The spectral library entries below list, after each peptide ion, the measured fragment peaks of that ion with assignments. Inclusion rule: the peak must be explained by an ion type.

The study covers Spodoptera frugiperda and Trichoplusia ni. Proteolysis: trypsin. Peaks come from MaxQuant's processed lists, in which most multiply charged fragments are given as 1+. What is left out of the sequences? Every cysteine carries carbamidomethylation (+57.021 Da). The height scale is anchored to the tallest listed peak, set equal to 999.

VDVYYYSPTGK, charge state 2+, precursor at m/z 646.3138
(129.103,200) <y1-H2O>; (130.086,22) <y1-NH3>; (136.076,217) <imm. Y>; (147.113,26) <y1>; (187.108,168) <a2>; (204.134,105) <y2>
(215.103,474) <b2>; (235.145,169) <int. VY-CO>; (263.139,47) <int. VY>; (286.174,28) <a3>; (299.141,99) <int. YY-CO>; (305.182,73) <y3>
(314.170,355) <b3>; (327.135,97) <int. YY>; (378.168,135) <int. DVY>; (384.225,101) <y4-H2O>; (402.235,774) <y4>; (477.235,33) <b4>
(489.268,492) <y5>; (541.230,31) <int. DVYY>; (634.323,27) <y6-H2O>; (652.333,650) <y6>; (815.395,999) <y7>; (978.455,933) <y8>
(1077.517,158) <y9>; (1192.554,323) <y10>; (1291.617,120) <prec>
Conf.: 0.99

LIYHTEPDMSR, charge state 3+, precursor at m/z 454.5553
(136.076,63) <imm. Y>; (175.119,60) <y1>; (199.181,475) <a2>; (213.086,49) <int. PD>; (227.176,31) <b2>; (239.114,51) <int. HT>
(262.151,50) <y2>; (273.135,58) <int. YH-CO>; (301.129,564) <int. YH>; (303.139,110) <y5^2+>; (393.192,325) <y3>; (402.181,31) <int. YHT>
(414.215,123) <int. IYH>; (508.221,142) <y4>; (568.248,125) <y9^2+>; (605.272,651) <y5>; (734.314,196) <y6>; (817.351,59) <y7-H2O>
(835.365,999) <y7>; (954.413,361) <y8-H2O>; (972.422,418) <y8>; (1117.479,161) <y9-H2O>
Conf.: 0.99

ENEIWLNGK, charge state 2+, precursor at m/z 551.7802
(129.102,999) <y1-H2O>; (130.086,502) <y1-NH3>; (147.113,742) <y1>; (159.092,323) <imm. W>; (204.134,348) <y2>; (226.082,459) <b2-H2O>
(244.093,214) <b2>; (301.150,296) <y3-NH3>; (318.177,739) <y3>; (355.124,355) <b3-H2O>; (431.262,391) <y4>; (617.341,632) <y5>
Conf.: 0.99

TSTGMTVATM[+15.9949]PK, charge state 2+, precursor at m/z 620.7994
(161.093,317) <a2>; (244.166,369) <y2>; (492.248,243) <y4>; (563.287,323) <y5>; (662.352,330) <y6>; (763.408,999) <y7>
(887.470,296) <y9-CH4SO>; (951.456,307) <y9>; (1052.519,211) <y10>
Conf.: 0.99